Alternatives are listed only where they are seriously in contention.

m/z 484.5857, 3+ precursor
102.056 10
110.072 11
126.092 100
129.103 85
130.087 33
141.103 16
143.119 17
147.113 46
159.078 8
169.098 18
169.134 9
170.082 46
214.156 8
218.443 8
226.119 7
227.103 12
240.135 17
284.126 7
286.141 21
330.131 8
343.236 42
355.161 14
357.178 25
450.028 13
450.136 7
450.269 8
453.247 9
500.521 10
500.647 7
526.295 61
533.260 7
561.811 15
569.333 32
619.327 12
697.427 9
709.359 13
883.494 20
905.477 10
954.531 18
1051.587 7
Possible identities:
* K[+86.0004]DAPAGEKPEPVK (prob. 99%)
Modifications: malonylation on K1
Chemical formula: C63H102N16O23
Theoretical neutral mass: 1450.7304 Da
Precursor mass error: +3.4 ppm
Intensity explained: 54%
Backbone bonds with an ion: 9 of 12
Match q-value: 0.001
Measured neutral mass: 1450.735 Da
Order not fixed by the main ion series: G6-E7, P9-E10, P11-V12
Identified fragments: Imm-E = 102.056 | y1-H2O = 129.103 | y1-NH3 = 130.087 | y1 = 147.113 | internal PAG = 226.119 | internal APA = 240.135 | internal DAP = 284.126 | b2 = 330.131 | y3 = 343.236 | internal DAPA = 355.161 | y10++ = 526.295 | y11++ = 561.811 | y5 = 569.333 | y12++ = 619.327 | y6 = 697.427 | y8 = 883.494 | y9 = 954.531 | y10 = 1051.587

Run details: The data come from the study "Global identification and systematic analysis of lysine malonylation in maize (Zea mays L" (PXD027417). The sample originates from Zea mays. Qualitative survey of lysine malonylation in maize young leaves. Leaf protein pooled from three plants was digested, fractionated and enriched with an anti-malonyllysine antibody, then analysed by LC-MS/MS to map malonylation sites; there is no comparison between conditions. Sample conditions: strain: Qingnong-11; material: young leaves; time: four-leaf stage; setting: greenhouse, 25 °C; extract: anti-malonyllysine antibody enrichment of tryptic peptides. The peptides come from proteins digested with trypsin. Acquired on Q Exactive Plus with HCD.